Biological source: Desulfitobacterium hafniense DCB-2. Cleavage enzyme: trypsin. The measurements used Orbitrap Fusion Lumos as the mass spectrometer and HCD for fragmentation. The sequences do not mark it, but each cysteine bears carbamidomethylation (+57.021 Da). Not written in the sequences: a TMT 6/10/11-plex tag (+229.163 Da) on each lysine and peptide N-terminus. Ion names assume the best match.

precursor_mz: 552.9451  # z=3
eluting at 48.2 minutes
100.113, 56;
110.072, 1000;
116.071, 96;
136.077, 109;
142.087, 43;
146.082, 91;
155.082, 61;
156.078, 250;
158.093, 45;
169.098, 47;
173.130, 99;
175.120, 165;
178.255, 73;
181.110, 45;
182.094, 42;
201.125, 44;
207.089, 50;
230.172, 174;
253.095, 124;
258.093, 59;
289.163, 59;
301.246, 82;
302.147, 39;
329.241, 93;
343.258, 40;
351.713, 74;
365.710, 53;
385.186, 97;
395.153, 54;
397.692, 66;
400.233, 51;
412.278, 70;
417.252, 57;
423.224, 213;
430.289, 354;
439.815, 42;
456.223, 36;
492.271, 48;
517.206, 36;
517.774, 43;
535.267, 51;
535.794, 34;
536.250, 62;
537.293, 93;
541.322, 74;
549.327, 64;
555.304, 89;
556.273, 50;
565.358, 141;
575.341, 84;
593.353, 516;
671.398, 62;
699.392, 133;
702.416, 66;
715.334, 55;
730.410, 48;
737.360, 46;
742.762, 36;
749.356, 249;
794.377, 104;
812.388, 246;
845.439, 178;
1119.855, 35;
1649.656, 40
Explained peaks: y1 at 175.120; y2 at 289.163; y4 at 555.304; y5 at 715.334; y6 at 812.388; b1 at 329.241; b2 at 430.289; b3 at 593.353; b4 at 730.410; b4^2 at 365.710; b5 at 845.439; b5^2 at 423.224; y1-NH3 at 158.093; y4-H2O at 537.293; b2-H2O at 412.278; b3-H2O at 575.341; a1 at 301.246; a3 at 565.358; a4 at 702.416; int. HD at 253.095; int. PC at 258.093; int. TYHD at 517.206; Imm-H at 110.072; Imm-Y at 136.077; whole tag at 230.172
Possible peptides:
  VTYHDPCH[Oxidation]LNR	70%
  another sequence or form	30%